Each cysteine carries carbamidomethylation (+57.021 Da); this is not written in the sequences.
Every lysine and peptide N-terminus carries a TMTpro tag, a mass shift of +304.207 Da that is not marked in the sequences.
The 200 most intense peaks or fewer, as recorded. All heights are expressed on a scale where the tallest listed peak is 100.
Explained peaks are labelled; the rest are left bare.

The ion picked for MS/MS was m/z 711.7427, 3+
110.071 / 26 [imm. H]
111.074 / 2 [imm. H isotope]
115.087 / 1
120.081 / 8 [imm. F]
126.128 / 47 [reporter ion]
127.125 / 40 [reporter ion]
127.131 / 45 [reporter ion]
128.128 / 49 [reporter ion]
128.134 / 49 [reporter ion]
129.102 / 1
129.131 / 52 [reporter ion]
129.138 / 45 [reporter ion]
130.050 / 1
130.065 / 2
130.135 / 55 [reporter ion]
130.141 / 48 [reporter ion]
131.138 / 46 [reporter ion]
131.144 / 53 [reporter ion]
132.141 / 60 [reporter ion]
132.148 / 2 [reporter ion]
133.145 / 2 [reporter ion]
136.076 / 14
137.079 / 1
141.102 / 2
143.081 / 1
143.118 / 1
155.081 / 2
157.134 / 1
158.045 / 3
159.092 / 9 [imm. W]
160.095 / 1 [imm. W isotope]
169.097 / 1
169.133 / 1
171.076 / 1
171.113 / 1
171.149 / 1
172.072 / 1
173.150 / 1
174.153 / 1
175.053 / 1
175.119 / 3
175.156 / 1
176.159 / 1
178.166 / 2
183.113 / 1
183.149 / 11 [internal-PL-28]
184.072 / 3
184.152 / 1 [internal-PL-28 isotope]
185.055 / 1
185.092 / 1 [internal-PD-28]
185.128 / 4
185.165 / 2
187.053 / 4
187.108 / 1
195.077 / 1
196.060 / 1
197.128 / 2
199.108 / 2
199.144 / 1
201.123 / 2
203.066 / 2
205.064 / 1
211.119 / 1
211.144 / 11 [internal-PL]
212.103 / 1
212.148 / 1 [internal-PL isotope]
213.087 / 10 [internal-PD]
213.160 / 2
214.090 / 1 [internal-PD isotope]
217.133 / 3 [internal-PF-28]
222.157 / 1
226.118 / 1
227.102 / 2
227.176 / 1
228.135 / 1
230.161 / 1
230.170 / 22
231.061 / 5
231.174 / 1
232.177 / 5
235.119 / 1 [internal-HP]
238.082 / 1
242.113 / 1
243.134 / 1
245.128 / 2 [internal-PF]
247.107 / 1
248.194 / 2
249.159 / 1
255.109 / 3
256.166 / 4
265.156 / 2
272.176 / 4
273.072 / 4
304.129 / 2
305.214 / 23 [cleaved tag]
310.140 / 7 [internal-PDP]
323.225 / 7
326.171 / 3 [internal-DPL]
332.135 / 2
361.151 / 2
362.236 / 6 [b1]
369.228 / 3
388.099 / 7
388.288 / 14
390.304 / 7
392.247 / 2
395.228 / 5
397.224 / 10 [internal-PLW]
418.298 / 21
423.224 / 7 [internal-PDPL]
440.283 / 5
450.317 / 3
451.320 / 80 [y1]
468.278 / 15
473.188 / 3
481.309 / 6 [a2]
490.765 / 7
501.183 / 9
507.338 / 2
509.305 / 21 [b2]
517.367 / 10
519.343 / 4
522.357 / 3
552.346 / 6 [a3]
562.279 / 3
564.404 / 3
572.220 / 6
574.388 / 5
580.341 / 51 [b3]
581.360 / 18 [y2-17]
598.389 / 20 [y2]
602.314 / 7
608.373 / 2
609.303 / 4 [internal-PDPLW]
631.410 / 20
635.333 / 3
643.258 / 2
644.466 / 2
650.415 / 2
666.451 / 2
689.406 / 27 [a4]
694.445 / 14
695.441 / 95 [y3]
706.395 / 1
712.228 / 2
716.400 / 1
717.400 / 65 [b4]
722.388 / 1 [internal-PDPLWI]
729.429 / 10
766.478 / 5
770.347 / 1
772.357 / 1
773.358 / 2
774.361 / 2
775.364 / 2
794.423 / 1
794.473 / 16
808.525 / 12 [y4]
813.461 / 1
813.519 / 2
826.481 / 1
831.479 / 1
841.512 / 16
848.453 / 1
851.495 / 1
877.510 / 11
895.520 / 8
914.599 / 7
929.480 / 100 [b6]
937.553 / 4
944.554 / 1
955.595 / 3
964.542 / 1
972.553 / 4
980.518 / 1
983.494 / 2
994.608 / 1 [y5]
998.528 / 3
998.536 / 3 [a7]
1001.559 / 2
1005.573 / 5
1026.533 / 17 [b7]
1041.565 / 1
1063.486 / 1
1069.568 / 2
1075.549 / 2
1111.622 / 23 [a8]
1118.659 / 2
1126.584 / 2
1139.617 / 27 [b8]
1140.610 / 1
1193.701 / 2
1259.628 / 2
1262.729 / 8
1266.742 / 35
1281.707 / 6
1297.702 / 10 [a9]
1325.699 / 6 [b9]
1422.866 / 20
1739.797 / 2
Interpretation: GFAHPDPLWIPFK [0.99]
Modifications: only the fixed ones
Molecular formula: C93[13C]14H155N19[15N]4O22
Error: -0.3 ppm
Share of listed intensity explained: 71%
Backbone bonds with an ion: 11 of 12
From protein: Condensin complex subunit 1 (Ncapd2, Q8K2Z4)
Protein positions: 846-858
Organism: Mus musculus

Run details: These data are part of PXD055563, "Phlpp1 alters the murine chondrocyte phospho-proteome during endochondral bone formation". The sample derives from Mus musculus. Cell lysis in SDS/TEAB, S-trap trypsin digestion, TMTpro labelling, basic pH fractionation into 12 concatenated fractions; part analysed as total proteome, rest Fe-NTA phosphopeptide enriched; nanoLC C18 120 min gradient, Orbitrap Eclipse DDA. Peptides were produced with trypsin as the protease.